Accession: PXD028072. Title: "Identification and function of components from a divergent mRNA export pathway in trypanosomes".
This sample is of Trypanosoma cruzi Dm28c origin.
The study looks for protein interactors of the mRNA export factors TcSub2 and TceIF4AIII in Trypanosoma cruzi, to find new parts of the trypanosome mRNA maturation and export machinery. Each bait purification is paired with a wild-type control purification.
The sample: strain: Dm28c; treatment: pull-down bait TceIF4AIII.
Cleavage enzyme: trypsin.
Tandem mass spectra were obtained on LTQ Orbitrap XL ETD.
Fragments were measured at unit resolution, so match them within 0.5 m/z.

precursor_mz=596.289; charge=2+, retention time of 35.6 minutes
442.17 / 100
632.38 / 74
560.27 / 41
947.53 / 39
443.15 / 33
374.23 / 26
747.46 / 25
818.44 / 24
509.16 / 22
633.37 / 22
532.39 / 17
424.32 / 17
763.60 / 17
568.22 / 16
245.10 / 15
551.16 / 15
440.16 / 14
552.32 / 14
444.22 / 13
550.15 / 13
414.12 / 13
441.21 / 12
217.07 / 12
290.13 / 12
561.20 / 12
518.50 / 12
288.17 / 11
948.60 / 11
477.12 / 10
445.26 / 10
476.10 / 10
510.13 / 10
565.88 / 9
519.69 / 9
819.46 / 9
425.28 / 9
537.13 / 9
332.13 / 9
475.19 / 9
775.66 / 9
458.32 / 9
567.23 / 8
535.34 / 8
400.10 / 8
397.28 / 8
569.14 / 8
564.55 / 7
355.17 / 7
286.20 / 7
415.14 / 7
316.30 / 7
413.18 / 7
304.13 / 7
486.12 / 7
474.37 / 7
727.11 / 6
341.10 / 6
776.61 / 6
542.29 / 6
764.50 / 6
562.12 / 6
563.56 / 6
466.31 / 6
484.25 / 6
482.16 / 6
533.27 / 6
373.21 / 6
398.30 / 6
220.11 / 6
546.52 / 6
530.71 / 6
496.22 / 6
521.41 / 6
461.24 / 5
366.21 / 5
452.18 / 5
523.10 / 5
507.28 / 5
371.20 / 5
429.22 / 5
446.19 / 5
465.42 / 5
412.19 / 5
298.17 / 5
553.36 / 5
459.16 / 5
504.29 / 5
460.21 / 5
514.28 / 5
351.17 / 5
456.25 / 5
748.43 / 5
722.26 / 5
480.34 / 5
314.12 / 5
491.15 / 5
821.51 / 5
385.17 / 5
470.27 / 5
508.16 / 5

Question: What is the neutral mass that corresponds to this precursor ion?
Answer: Take the m/z, subtract 1.00728, multiply what remains by 2, and you get 1190.563 Da.

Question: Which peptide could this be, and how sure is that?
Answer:
1. MLEADPPYGAK | 99%

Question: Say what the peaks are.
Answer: 535.34 (y5), 632.38 (y6), 747.46 (y7), 818.44 (y8), 947.53 (y9), 245.10 (b2), 374.23 (b3), 445.26 (b4), 560.27 (b5), 542.29 (b5-H2O), 561.20 (b5 13C), 633.37 (y6 13C), 748.43 (y7 13C), 819.46 (y8 13C), 948.60 (y9 13C)

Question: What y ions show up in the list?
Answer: y5, y6, y7, y8 and y9.